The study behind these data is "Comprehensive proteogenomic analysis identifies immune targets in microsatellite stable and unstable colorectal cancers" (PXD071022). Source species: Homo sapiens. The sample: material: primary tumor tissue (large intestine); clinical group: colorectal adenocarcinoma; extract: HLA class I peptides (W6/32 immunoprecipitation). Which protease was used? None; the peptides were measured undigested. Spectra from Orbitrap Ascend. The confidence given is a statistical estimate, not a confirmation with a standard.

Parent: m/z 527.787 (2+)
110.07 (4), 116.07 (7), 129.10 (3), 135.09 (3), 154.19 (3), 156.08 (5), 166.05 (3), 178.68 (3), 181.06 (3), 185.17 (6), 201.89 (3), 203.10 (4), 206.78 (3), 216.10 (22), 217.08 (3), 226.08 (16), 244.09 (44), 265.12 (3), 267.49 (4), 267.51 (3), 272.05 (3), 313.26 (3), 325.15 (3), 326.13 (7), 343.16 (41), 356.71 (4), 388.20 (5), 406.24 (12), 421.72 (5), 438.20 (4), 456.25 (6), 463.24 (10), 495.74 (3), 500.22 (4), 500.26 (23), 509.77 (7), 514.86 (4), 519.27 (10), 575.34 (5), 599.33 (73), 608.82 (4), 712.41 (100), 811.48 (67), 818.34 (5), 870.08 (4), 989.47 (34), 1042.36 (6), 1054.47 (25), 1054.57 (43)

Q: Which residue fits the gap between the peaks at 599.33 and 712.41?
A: That is a gap of 113.08, so it matches leucine or isoleucine (L/I) (residue mass 113.08).

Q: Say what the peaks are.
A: {"156.08": "y1", "500.26": "y4", "599.33": "y5", "712.41": "y6", "356.71": "y6++", "811.48": "y7", "406.24": "y7++", "244.09": "b2", "343.16": "b3", "456.25": "b4", "226.08": "b2-H2O", "325.15": "b3-H2O", "326.13": "b3-NH3", "216.10": "a2", "519.27": "parent-NH3++", "110.07": "immonium H"}

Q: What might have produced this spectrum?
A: NEVIVTRSH
Confidence: near certain

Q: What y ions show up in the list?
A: y1, y4, y5, y6 and y7.

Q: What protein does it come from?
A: Solute carrier family 12 member 4 (SLC12A4, Q9UP95), residues 1026 to 1034.

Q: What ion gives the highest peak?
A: The ion at m/z 712.41 is y6, corresponding to the last 6 residues (IVTRSH), charge 1+.

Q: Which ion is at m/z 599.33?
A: That peak, m/z 599.33, is y5: the last 5 residues (VTRSH), charge 1+.